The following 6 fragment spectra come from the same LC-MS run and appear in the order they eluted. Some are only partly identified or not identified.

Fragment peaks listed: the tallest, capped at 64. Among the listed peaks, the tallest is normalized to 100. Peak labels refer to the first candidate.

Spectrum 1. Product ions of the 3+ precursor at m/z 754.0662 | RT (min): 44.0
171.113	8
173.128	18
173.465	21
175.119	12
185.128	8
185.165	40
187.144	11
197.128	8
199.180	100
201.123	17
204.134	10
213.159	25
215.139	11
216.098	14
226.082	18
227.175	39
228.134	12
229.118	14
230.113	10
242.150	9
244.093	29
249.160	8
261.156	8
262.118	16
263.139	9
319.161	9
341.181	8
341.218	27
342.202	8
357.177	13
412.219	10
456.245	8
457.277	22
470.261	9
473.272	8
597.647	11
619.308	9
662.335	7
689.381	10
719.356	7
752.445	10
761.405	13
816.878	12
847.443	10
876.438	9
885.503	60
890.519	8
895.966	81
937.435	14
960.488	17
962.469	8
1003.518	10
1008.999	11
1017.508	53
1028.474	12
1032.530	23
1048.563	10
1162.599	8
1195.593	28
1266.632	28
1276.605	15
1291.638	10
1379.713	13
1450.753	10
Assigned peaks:
619.308: y5+
876.438: y7+ +D[+14.0157]K
1032.530: y9+ +GV
1195.593: y10+ +Y
1266.632: y11+ +A
1379.713: y12+ +L
1450.753: y13+ +A
761.405: y14++ +A
847.443: y16++ +TA
895.966: y17++ +P
960.488: y18++ +E
1017.508: y19++ +N
227.175: b2+ +II
341.218: b3+ +N
470.261: b4+ +E
1008.999: y19-NH3++
1048.563: b11-NH3+
199.180: a2+
185.128: internal AL
201.123: internal VD[+14.0157]-CO
216.098: internal QS
226.082: internal NE-H2O
228.134: internal IN
229.118: internal VD[+14.0157]
244.093: internal NE
341.181: internal PTAA
357.177: internal INE
412.219: internal PTAAA
Suggested sequence: IINEPTAAALAYGVD[+14.0157]KEQSQK
P(correct): 0.70
Competing matches: IINEPTAAALAYGVDK[+14.0157]EQSQK (0.10); IINEPTAAALAYGVDKE[+14.0157]QSQK (0.05)
The doubt is over which residue is modified.

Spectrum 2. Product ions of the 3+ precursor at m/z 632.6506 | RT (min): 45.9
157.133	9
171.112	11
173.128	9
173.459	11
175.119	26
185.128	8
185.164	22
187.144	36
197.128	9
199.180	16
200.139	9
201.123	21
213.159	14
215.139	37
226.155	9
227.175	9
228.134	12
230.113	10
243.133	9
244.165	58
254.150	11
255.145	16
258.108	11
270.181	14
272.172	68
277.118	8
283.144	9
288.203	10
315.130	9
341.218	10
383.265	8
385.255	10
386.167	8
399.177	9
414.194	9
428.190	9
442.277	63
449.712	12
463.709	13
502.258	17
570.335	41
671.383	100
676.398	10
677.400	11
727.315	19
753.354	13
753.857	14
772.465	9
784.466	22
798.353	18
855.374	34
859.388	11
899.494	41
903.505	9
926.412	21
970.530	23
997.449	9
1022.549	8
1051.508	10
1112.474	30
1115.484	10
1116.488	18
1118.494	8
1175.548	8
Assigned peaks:
175.119: y1+ +R
272.172: y2+ +P
385.255: y3+ +L
442.277: y4+ +G
570.335: y5+ +Q
671.383: y6+ +T
784.466: y7+ +I
899.494: y8+ +D
970.530: y9+ +A
399.177: b3+ +NFH
727.315: b7+
798.353: b8+ +A
855.374: b9+ +G
428.190: b9++
926.412: b10+ +A
463.709: b10++
997.449: b11+ +A
1112.474: b12+ +D
255.145: y2-NH3+
171.112: internal VA
187.144: internal IT-CO
197.128: internal IT-H2O
215.139: internal IT
228.134: internal GVA
230.113: internal TQ
258.108: internal AAD
315.130: internal GAAD
Suggested sequence: NFHN[+0.9840]GGVAGAADITQGLPR
P(correct): 0.90

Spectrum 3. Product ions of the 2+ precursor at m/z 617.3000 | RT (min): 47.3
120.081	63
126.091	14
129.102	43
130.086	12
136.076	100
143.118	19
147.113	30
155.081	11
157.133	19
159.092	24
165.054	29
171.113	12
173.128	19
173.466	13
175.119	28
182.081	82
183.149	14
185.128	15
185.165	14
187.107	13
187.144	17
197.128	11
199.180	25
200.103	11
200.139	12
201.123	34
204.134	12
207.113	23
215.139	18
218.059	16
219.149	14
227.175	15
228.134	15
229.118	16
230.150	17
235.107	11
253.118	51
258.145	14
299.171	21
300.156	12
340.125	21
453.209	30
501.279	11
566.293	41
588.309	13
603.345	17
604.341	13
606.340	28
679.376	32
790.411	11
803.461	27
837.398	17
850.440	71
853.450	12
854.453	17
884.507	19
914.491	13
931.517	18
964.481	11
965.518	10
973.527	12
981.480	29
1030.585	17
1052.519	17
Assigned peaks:
182.081: y1+ +Y
253.118: y2+ +A
340.125: b3+ +SDH
453.209: b4+ +I
566.293: b5+ +L
679.376: b6+ +I
850.440: b9+ +GGG
981.480: b10+ +M
1052.519: b11+ +A
235.107: y2-H2O+
228.134: internal IGG
136.076: immonium Y
Suggested sequence: SDHILIGGGMAY
P(correct): 0.99

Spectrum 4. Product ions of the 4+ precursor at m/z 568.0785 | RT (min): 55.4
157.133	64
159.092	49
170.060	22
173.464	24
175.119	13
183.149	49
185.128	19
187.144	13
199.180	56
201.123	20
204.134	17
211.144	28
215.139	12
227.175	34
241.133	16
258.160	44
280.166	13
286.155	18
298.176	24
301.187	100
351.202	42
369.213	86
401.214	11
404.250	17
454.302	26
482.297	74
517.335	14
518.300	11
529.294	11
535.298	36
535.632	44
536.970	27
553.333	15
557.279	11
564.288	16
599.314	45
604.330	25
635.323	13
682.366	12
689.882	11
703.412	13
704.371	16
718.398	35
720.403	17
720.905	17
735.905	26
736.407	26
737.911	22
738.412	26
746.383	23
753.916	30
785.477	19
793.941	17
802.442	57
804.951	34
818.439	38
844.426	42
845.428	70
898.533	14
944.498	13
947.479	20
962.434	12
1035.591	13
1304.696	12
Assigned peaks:
204.134: y2+ +GK
301.187: y3+ +P
898.533: y8+
1035.591: y9+ +H
518.300: y9++
689.882: y12++ +TEI
718.398: y13++ +G
753.916: y14++ +A
802.442: y15++ +P
535.298: y15+++
185.128: b2+ +AL
482.297: b5+ +PLS
553.333: b6+ +A
157.133: a2+
454.302: a5+
280.166: internal PLS-H2O
298.176: internal PLS
369.213: internal PLSA
535.632: y15+++ iso1
Suggested sequence: ALPLSAIPAGTEIHNIELKPGK
P(correct): 0.95

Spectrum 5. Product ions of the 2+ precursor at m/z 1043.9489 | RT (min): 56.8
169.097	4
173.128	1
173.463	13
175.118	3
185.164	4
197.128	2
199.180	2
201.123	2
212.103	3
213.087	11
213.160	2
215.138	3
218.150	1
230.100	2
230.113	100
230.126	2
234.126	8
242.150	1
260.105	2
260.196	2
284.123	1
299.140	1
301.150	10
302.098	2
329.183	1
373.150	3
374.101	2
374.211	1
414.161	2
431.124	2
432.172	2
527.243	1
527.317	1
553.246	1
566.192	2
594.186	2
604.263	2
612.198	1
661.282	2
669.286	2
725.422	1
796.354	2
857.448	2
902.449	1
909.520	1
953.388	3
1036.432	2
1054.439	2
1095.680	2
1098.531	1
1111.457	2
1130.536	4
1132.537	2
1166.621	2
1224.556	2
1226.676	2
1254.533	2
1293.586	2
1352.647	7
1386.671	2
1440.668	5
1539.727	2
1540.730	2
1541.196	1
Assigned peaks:
230.113: y2+ +PN
301.150: y3+ +A
213.160: b2+ +VL
604.263: b5+ +EDM[+15.9949]
661.282: b6+ +G
953.388: b8+ +YE
1054.439: b9+ +T
1111.457: b10+ +G
1224.556: b11+ +L
212.103: y2-H2O+
213.087: y2-NH3+
284.123: y3-NH3+
1036.432: b9-H2O+
185.164: a2+
169.097: internal AP
302.098: internal GDE
329.183: internal TGLG
Suggested sequence: VLEDM[+15.9949]GYETGLGDEGGFAPN
P(correct): 0.90

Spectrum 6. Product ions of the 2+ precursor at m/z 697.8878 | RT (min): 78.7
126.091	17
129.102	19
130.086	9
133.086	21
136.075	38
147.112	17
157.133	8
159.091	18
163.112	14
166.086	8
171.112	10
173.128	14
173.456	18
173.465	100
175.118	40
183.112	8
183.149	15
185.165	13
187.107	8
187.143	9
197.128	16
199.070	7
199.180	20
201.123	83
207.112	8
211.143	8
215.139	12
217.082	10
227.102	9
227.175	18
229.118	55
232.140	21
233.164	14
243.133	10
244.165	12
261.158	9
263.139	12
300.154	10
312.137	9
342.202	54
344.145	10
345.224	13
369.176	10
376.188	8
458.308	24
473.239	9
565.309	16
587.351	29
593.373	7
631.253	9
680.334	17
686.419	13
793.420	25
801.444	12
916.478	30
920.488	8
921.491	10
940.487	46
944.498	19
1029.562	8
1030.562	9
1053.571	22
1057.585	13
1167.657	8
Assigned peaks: no assignments
Suggested sequence: not identified

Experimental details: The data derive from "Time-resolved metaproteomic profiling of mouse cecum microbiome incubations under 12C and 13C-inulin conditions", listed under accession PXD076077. Proteins were digested with trypsin. Acquired on Orbitrap Fusion with HCD.